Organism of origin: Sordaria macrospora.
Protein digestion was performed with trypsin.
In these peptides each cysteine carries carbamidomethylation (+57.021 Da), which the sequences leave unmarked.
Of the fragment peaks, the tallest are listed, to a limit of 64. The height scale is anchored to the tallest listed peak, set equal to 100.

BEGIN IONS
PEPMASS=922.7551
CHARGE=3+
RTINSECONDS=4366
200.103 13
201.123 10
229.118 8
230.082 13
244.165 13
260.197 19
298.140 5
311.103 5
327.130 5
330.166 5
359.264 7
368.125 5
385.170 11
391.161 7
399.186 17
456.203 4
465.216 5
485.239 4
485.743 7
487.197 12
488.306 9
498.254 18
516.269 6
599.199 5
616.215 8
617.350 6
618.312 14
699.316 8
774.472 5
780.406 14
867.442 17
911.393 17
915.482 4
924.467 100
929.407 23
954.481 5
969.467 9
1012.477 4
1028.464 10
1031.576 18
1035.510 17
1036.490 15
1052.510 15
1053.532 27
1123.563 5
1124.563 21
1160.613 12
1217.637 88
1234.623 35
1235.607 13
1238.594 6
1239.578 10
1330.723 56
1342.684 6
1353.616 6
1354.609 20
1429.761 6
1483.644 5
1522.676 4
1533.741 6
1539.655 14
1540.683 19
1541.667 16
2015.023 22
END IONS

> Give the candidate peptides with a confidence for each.
YM[Oxidation]GFIATEVAQGEDDAQGSYEEVLK
Assignment confidence: 0.99

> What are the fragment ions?
924.467  y8
929.407  b8
260.197  y2
911.393  b8-H2O
1035.510  y9-NH3
867.442  y7
1052.510  y9
1539.655  y14
780.406  y6
1028.464  b9
488.306  y4
699.316  b6
359.264  y3
1238.594  y11
1353.616  y12
617.350  y5
465.216  internal M[Oxidation]GFI
1123.563  y10
368.125  b3
311.103  b2
1522.676  y14-NH3
Apparently also in the isolation window: TDLSVIGEEQSAALTALK [z=2] - b3 330.166, y8 774.472, y11 1160.613, y12 1217.637, y13 1330.723